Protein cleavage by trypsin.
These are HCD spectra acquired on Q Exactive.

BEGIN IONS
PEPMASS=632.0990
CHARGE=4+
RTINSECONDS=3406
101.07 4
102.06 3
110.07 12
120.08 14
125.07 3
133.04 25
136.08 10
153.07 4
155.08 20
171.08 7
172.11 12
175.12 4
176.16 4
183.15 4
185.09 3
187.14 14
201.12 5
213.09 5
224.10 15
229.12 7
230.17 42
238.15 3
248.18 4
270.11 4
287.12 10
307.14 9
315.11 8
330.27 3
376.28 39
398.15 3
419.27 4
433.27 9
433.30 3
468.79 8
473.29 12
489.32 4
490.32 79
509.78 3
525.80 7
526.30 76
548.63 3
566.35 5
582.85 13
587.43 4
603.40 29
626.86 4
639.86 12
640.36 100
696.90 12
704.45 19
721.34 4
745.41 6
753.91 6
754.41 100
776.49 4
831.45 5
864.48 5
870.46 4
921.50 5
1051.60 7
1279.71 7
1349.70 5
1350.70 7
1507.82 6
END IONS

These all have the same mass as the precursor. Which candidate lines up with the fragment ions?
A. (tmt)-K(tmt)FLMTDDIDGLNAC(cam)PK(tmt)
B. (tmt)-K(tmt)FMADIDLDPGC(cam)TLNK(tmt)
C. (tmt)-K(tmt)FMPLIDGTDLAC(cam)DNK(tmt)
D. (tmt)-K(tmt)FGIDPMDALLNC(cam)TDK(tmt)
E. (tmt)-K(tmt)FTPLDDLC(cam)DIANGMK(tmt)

(B)
Match counts for b and y ions: 2 for A, 19 for B, 4 for C, 2 for D and 2 for E.

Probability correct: 0.99
Assignments:
| m/z | ion |
|---|---|
| 376.28 | y(1) |
| 490.32 | y(2) |
| 603.40 | y(3) |
| 704.45 | y(4) |
| 864.48 | y(5) |
| 921.50 | y(6) |
| 509.78 | y(7)++ |
| 587.43 | b(1) |
| 433.27 | b(3)++ |
| 468.79 | b(4)++ |
| 1051.60 | b(5) |
| 526.30 | b(5)++ |
| 582.85 | b(6)++ |
| 1279.71 | b(7) |
| 640.36 | b(7)++ |
| 696.90 | b(8)++ |
| 1507.82 | b(9) |
| 754.41 | b(9)++ |
| 831.45 | b(11)++ |
| 473.29 | y(2)-NH3 |
| 745.41 | b(9)-H2O++ |
| 155.08 | internal PG |
| 185.09 | internal DP-CO |
| 201.12 | internal DI-CO |
| 213.09 | internal DP |
| 229.12 | internal DI |
| 270.11 | internal DPG |
| 315.11 | internal PGC(cam) |
| 120.08 | imm. F |
| 133.04 | imm. C(cam) |
| 230.17 | whole tag |